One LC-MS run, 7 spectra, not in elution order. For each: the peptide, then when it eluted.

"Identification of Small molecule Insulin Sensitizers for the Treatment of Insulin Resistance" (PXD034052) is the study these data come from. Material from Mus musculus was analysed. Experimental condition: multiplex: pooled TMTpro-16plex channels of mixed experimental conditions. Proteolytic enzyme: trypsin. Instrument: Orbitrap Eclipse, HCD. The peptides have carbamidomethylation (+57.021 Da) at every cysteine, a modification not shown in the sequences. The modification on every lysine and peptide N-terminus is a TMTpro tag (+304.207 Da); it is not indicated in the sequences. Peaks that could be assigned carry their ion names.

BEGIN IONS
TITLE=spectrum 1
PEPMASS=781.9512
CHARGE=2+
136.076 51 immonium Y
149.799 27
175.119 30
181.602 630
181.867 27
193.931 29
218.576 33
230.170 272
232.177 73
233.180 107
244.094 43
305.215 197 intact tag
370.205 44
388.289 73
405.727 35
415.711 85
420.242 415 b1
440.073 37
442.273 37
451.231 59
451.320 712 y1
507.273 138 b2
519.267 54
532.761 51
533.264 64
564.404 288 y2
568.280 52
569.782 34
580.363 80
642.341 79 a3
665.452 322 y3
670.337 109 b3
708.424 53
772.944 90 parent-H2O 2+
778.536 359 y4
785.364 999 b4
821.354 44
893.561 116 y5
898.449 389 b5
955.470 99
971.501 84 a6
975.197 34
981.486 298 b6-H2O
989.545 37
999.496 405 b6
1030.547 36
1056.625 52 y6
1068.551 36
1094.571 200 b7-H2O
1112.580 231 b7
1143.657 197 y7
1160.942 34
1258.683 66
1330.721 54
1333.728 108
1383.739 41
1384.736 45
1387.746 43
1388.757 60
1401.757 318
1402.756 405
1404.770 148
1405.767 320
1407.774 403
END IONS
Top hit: DSYDLTIK (near certain)
Retention time: 28.0 min

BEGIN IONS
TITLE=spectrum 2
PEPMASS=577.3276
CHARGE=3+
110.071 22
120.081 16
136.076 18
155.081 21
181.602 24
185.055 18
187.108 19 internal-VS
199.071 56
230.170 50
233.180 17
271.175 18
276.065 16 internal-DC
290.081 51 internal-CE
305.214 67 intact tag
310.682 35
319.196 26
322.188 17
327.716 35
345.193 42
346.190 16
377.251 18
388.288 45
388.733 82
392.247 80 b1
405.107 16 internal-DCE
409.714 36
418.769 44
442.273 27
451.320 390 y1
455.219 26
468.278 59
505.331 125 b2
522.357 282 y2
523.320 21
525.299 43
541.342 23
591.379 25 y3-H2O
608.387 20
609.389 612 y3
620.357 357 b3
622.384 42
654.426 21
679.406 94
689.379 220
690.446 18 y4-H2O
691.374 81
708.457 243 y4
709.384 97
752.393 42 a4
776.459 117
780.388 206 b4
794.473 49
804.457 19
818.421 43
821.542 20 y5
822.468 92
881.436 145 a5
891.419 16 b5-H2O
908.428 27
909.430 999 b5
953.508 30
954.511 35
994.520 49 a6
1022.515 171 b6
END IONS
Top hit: SLDCEIVSAK (near certain)
Retention time: 27.3 min

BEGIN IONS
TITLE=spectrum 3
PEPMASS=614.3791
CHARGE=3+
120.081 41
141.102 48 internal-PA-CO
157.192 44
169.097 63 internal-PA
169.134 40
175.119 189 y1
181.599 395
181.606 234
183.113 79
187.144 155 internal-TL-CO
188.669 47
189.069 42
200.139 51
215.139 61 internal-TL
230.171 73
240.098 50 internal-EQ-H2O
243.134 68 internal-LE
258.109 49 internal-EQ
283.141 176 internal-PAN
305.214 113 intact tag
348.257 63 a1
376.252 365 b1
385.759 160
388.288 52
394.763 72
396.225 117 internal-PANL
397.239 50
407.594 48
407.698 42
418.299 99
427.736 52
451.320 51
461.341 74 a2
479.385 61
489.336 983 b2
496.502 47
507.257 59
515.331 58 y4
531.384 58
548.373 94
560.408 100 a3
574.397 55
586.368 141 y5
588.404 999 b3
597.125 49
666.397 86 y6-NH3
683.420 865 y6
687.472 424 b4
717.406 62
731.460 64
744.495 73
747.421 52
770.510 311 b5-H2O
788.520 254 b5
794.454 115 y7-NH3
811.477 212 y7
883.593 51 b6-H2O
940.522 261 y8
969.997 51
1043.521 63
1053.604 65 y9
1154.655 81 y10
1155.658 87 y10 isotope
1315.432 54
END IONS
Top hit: ALVVTLEQPANLLR (near certain)
Retention time: 73.3 min

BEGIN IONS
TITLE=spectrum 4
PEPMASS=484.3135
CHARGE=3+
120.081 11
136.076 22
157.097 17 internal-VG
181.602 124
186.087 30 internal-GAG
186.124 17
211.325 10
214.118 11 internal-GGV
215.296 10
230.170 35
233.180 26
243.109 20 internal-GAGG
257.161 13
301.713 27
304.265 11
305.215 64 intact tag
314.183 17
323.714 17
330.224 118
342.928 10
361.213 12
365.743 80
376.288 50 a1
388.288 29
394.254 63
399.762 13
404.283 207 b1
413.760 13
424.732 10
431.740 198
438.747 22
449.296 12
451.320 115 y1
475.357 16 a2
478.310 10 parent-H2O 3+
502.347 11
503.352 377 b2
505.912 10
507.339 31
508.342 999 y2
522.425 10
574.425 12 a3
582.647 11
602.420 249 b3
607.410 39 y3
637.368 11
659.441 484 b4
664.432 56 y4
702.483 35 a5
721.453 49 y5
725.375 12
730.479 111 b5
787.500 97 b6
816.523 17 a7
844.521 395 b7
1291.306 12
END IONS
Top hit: VVVGAGGVGK (near certain)
Retention time: 21.3 min

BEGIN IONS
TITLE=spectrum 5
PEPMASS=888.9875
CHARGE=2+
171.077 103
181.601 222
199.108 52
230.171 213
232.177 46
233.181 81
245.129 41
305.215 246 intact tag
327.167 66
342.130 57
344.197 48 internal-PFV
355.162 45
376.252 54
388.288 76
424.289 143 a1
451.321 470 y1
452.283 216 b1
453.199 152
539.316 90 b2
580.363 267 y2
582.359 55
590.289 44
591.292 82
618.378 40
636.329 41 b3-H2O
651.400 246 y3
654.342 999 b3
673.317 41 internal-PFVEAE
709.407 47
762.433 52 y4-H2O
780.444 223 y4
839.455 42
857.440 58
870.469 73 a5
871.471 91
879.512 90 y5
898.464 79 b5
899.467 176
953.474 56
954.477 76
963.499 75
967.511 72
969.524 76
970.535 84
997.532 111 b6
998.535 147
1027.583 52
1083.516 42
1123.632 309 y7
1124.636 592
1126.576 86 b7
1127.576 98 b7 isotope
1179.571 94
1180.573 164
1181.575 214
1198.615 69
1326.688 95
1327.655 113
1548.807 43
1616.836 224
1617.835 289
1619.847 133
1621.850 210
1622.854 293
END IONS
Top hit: FSDPFVEAEK (near certain)
Retention time: 44.4 min

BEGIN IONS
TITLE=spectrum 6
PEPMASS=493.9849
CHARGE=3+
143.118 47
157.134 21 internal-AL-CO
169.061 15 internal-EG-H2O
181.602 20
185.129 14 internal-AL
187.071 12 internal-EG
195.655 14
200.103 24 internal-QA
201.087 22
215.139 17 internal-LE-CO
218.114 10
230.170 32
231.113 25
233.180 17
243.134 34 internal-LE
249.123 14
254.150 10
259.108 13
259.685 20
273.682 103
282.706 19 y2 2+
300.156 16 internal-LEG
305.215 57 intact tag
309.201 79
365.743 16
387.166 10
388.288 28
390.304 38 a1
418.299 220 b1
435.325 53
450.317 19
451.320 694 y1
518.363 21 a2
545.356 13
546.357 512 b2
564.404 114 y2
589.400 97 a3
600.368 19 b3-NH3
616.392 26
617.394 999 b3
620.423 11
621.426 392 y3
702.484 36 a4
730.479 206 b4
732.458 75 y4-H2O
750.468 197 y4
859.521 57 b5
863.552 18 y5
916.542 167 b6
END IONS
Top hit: LQALEGLK (near certain)
Retention time: 48.2 min

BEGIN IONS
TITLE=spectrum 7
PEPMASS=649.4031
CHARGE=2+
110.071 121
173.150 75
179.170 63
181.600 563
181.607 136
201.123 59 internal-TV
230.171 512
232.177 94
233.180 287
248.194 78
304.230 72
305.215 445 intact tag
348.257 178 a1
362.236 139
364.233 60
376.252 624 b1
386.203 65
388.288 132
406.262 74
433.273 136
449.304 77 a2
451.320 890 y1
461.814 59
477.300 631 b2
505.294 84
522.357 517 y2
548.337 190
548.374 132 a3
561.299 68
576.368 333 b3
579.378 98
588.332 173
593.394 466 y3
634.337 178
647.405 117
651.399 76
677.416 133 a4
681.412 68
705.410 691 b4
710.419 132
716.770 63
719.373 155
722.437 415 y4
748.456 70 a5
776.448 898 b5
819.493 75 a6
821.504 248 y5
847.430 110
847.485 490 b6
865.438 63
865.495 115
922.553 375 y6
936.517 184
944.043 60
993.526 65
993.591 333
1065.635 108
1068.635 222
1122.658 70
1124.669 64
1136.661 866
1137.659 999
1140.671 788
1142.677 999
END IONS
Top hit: ATVEAAK (near certain)
Retention time: 9.1 min